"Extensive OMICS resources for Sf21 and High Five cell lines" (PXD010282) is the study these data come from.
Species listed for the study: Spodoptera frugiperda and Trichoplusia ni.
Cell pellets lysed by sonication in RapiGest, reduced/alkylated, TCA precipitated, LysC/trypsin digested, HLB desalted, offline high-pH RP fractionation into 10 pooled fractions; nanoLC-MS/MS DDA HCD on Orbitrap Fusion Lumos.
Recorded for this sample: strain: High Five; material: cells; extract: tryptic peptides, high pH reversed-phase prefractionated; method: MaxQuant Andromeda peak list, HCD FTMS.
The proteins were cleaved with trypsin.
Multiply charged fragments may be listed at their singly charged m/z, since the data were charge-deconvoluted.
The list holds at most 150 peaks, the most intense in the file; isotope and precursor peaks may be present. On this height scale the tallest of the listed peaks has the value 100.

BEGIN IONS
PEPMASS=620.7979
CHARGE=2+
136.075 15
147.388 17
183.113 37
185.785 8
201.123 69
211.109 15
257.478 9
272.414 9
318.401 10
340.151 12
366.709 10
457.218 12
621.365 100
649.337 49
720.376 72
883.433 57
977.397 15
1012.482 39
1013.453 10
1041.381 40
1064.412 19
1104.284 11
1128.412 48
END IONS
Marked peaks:
- 649.34: y6
- 720.38: y7 +A
- 883.43: y8 +Y
- 1012.48: y9 +E
- 211.11: b2-H2O
- 340.15: b3-H2O
- 201.12: a2
- 136.08: Y immonium
ID: EVEYATGC[Carbamidomethyl]AIK - 0.90
Mods: carbamidomethylation on C8
Elemental formula: C53H85N13O19S
Calculated mass: 1239.5805 Da
Precursor error: +0.6 ppm
Explained intensity: 48%
Bonds covered: 4 of 10
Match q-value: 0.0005
Observed mass: 1239.581 Da
Residues the ladder does not order: E1-V2, T6-K11